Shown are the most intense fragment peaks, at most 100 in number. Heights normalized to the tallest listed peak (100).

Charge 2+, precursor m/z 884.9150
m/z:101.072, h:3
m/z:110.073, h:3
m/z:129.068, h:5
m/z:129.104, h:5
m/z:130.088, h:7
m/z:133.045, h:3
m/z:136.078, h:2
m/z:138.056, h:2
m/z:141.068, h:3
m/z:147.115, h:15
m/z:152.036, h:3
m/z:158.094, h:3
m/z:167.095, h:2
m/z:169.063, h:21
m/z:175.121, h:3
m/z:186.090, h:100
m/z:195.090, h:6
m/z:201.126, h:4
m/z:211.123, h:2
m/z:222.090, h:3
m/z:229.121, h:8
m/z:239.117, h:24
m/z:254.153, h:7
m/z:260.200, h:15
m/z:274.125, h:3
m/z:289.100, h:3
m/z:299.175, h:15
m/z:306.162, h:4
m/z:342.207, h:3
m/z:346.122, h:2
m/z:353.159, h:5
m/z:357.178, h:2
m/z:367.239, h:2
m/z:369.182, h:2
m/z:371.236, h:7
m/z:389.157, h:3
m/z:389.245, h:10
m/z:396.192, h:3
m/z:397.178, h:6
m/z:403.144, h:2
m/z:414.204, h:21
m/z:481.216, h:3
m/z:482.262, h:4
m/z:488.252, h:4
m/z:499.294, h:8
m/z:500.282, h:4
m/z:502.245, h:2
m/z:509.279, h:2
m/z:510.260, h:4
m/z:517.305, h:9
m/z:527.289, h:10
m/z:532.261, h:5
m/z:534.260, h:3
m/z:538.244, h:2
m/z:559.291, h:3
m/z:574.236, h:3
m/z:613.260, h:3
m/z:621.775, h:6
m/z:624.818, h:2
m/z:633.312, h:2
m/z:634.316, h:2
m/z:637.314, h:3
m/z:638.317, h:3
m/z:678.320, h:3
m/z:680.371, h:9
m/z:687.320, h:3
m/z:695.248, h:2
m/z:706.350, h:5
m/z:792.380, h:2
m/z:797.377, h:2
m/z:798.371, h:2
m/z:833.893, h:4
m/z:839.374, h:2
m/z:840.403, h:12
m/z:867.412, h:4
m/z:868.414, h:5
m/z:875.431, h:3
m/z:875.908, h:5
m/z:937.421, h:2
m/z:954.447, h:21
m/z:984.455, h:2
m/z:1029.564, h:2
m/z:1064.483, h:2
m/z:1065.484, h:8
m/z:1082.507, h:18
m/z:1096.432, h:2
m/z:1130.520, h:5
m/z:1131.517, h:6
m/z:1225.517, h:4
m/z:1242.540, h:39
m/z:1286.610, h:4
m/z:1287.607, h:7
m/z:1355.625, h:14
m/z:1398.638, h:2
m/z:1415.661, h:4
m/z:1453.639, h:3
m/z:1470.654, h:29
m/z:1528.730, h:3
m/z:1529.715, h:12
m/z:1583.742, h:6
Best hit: GQIDLC[+57.0215]QNC[+57.0215]YQELK (99%)
Formula: C73H117N21O26S2; Precursor mass error: +13.2 ppm; Cleavages seen: 12 of 13; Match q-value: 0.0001; From protein: ATP-dependent Clp protease ATP-binding subunit (RAK27_07460, A0AAW9K242); Order taken from the database: G1-Q2
Fragment annotation:
mz,ion
101.072,Q immonium
129.104,y1-H2O
130.088,y1-NH3
133.045,C(cam) immonium
136.078,Y immonium
147.115,y1
158.094,a2
169.063,b2-NH3
186.090,b2
201.126,ID-CO internal
229.121,ID internal
260.200,y2
274.125,LC[+57.0215] internal
289.100,C[+57.0215]Q internal
299.175,b3
342.207,IDL internal
371.236,y3-H2O
389.157,DLC[+57.0215] internal
389.245,y3
396.192,b4-H2O
397.178,b4-NH3
403.144,C[+57.0215]QN internal
414.204,b4
499.294,y4-H2O
500.282,y4-NH3
509.279,b5-H2O
510.260,b5-NH3
517.305,y4
527.289,b5
534.260,YQEL internal
613.260,y9-NH3^2+
621.775,y9^2+
678.320,y10^2+
680.371,y5
687.320,b6
792.380,y12^2+
797.377,b7-H2O
840.403,y6
875.908,precursor-H2O^2+
937.421,y7-NH3
954.447,y7
1065.484,y8-NH3
1082.507,y8
1225.517,y9-NH3
1242.540,y9
1355.625,y10
1453.639,y11-NH3
1470.654,y11
1583.742,y12
Further peaks fit a co-eluting peptide: THNQGVFDAYTPEMR, charge 2, m/z 883.41; its peaks: y1 175.121, b2 239.117, y2 306.162, b3 353.159, y4 532.261, b5 538.244, y5 633.312, b6 637.314, y7 867.412

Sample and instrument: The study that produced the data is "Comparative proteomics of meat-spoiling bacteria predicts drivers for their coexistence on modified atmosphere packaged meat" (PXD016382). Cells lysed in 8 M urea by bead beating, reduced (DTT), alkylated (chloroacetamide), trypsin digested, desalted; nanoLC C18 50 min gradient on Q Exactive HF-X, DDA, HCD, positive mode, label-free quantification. Sample details: material: bacterial cells; medium: meat simulation medium; time: exponential growth phase. Proteins were subjected to digestion with trypsin. Instrument = Q Exactive HF-X; fragmentation = HCD.